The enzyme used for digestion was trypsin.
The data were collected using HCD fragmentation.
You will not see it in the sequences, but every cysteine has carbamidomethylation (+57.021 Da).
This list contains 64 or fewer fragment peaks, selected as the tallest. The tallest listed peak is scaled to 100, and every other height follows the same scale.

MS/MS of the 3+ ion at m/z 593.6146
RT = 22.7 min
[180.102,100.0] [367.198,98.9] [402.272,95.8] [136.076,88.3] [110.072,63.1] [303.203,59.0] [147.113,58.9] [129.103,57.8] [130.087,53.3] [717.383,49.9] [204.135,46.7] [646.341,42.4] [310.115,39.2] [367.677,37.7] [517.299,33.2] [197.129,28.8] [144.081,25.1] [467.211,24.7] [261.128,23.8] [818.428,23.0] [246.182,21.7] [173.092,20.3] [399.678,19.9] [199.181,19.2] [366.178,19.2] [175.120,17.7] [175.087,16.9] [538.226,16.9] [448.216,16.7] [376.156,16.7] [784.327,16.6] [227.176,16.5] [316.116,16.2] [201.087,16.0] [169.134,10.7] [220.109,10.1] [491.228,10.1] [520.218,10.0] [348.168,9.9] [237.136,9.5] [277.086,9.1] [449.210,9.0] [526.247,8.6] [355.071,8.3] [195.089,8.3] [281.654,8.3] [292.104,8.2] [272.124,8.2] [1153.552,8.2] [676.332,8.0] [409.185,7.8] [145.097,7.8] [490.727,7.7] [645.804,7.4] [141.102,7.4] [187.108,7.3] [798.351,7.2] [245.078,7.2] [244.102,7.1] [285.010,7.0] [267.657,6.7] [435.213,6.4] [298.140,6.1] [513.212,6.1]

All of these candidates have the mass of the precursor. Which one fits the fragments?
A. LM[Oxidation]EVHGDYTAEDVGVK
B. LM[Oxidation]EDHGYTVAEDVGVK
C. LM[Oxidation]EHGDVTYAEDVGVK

A, namely LM[Oxidation]EVHGDYTAEDVGVK. How many b and y ions match? 13 for A, 8 for B and 10 for C.

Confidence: very high
Assigned peaks: immonium H (110.07) | y1-18 (129.10) | y1-17 (130.09) | immonium Y (136.08) | internal TA-28 (145.10) | y1 (147.11) | internal TA (173.09) | internal HG (195.09) | b2-64 (197.13) | internal AE (201.09) | internal VH (237.14) | internal ED (245.08) | y2 (246.18) | b2 (261.13) | internal DVG (272.12) | internal M[Oxidation]E (277.09) | y3 (303.20) | internal HGD (310.12) | internal AED (316.12) | internal EVH-18 (348.17) | internal EVH (366.18) | internal M[Oxidation]EV (376.16) | b7^2 (399.68) | y4 (402.27) | internal VHGD (409.19) | internal M[Oxidation]EVH (513.21) | y5 (517.30) | y12^2 (645.80) | y6 (646.34) | y7 (717.38) | b7 (798.35) | y8 (818.43) | y11 (1153.55)